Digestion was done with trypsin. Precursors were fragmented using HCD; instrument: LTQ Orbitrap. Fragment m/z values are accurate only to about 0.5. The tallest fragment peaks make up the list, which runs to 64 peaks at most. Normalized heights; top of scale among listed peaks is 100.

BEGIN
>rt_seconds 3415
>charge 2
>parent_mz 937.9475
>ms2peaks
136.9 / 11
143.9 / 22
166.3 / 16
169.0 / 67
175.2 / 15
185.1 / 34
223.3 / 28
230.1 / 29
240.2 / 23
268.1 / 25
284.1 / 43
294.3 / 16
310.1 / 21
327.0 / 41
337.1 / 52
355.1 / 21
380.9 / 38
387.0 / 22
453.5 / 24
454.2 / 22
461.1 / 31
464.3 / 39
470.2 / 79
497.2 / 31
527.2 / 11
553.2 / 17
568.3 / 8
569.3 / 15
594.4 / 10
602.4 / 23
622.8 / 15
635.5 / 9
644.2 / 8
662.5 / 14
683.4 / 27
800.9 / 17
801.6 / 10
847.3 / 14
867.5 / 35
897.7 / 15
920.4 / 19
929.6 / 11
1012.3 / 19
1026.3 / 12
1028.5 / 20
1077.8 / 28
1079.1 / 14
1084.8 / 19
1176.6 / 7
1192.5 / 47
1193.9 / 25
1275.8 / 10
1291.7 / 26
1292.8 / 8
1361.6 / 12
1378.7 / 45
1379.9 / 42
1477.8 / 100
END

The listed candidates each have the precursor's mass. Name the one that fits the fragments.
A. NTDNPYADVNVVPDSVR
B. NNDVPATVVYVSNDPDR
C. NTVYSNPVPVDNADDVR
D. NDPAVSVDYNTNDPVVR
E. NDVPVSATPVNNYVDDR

Final answer: D, NDPAVSVDYNTNDPVVR. Count of matched b and y ions: 1 for A, 2 for B, 1 for C, 13 for D and 4 for E.

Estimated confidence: firm, 99%
Annotation:
y1 175.2
b2 230.1
b3-NH3 310.1
b3 327.0
y4 470.2
b5 497.2
y5-NH3 568.3
b7 683.4
b11 1176.6
y10 1192.5
y11 1291.7
y11 isotope 1292.8
y12-NH3 1361.6
y12 1378.7
y12 isotope 1379.9
y13 1477.8